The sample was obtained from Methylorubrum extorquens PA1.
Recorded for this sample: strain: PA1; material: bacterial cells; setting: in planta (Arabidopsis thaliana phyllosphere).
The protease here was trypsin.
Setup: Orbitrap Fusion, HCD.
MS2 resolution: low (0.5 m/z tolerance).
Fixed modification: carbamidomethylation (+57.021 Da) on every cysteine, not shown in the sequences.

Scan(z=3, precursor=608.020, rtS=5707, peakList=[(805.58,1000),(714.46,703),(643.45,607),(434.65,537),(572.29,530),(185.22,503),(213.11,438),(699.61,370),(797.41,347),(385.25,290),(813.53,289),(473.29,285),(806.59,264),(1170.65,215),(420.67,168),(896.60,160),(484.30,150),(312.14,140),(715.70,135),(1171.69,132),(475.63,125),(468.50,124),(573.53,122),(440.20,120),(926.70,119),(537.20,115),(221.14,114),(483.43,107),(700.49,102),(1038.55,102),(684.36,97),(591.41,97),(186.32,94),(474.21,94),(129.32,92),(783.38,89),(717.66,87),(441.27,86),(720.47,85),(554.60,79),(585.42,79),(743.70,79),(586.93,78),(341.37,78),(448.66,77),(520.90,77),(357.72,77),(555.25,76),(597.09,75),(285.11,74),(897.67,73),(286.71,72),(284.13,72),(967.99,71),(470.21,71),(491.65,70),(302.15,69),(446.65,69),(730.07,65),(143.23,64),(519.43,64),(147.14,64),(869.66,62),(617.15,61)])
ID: IVPDVKDEIVAAVNALR (very high, 99%)
PTMs: none; Chemical formula: C81H140N22O25; Cleavages seen: 9 of 16; Stretches of unproven order: I1-V2, P3-D4, V5-K6, D7-E8, N14-R17
Ions assigned: y4 (473.29), y5 (572.29), y5 2+ (286.71), y6 (643.45), y7 (714.46), y7 2+ (357.72), y8 (813.53), y9 (926.70), y11 (1170.65), y13 2+ (699.61), y15 2+ (805.58), b2 (213.11), b8 (896.60), b8 2+ (448.66), y10-H2O 2+ (519.43), a2 (185.22), y4 iso1 (474.21), b8 iso1 (897.67), y11 iso1 (1171.69)